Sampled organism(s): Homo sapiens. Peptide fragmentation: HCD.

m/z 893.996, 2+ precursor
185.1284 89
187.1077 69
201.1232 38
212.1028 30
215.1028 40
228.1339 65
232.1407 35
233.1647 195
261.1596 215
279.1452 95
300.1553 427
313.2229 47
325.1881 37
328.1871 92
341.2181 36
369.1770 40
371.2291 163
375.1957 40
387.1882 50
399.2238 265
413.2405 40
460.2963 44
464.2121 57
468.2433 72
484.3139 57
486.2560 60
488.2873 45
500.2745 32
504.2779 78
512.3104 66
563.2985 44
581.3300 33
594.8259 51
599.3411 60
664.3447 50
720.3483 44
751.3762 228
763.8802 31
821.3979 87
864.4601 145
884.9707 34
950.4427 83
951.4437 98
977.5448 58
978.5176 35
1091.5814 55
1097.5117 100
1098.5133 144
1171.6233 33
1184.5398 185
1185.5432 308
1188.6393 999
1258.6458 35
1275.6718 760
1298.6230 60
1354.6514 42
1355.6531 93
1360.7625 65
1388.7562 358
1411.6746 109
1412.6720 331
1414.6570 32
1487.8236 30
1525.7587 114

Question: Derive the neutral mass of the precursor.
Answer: Multiplying (m/z − 1.00728) by 2 gives a neutral mass of 1785.977 Da.

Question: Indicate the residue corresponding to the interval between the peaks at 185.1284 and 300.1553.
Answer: The difference is 115.0269, which corresponds to aspartate (D), residue mass 115.0269.

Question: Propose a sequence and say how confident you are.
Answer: ALDVLSPNLISTSMLGR
Conf.: 99%
Not ruled out: none close

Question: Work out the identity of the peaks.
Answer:
ion	m/z
b2	185.1284
int. DV-CO	187.1077
int. LS	201.1232
int. PN	212.1028
int. DV	215.1028
int. NL	228.1339
y2	232.1407
b3	300.1553
int. PNL	325.1881
int. LDV	328.1871
int. NLI	341.2181
a4	371.2291
b4	399.2238
a5	484.3139
b5	512.3104
y5	563.2985
b6-H2O	581.3300
y11^2+	594.8259
b6	599.3411
y6	664.3447
y7	751.3762
y8	864.4601
y9	977.5448
y10	1091.5814
y11-NH3	1171.6233
y11	1188.6393
y12-NH3	1258.6458
y12	1275.6718
y13	1388.7562
y14	1487.8236

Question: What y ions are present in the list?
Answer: y2, y5, y6, y7, y8, y9, y10, y11, y12, y13 and y14.

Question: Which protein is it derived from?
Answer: Ribonuclease H2 subunit A (RNASEH2A, O75792), residues 92 to 108.

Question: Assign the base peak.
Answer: Assignment for m/z 1188.6393: y11, i.e. the last 11 residues (PNLISTSMLGR), charge 1+.

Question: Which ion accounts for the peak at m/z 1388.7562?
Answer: You are looking at y13 at m/z 1388.7562, which corresponds to the last 13 residues (LSPNLISTSMLGR), charge 1+.